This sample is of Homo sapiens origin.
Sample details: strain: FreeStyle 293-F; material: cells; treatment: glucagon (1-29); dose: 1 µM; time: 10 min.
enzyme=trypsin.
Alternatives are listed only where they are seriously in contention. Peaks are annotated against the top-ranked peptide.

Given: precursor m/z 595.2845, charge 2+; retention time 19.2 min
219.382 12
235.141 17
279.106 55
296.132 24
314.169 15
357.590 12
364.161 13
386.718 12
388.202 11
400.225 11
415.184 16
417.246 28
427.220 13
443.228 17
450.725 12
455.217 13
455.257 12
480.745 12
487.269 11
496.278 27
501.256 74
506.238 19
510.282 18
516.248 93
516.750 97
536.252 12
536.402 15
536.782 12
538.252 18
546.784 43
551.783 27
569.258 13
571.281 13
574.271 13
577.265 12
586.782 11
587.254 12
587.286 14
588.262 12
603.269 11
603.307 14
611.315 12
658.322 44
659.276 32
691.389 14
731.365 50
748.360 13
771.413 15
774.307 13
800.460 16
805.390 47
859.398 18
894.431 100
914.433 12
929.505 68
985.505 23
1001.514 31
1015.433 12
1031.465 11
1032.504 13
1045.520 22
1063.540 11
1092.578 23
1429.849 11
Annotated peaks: b2+ = 296.132, y3-NH3+ = 400.225, y3+ = 417.246, y8++ = 516.248, y8++ isotope = 516.750, b4+ = 587.254, y5+ = 603.307, y6+ = 731.365, y7+ = 894.431, b8+ = 1015.433
Peptide call: (cam)-THYQADIER
Chance of being right: 60%
Runners-up: TH(cam)YQADIER (10%)
The fragments leave the site open.